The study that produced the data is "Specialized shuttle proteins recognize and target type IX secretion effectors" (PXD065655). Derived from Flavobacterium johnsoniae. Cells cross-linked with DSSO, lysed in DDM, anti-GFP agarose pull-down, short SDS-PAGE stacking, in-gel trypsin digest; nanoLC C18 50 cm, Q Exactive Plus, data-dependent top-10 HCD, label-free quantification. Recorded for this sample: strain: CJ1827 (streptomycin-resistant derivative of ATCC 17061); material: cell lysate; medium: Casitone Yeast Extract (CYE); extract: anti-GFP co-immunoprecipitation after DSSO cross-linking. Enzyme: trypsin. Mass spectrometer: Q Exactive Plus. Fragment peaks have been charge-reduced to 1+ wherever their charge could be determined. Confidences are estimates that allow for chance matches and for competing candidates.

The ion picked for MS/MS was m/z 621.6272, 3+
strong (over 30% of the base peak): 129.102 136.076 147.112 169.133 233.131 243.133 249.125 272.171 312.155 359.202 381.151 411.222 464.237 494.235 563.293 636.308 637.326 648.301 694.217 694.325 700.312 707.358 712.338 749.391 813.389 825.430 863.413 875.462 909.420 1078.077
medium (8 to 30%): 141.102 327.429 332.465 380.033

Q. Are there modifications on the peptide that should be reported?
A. No reportable modification.

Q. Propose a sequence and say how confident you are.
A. ENHIFALESDSGGFSPR 99%

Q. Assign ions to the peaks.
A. {"272.17": "y2", "359.20": "y3", "563.29": "y5", "707.36": "y7", "909.42": "y9", "381.15": "b3", "494.24": "b4", "712.34": "b6", "825.43": "b7", "312.16": "b5-H2O++", "694.33": "b6-H2O"}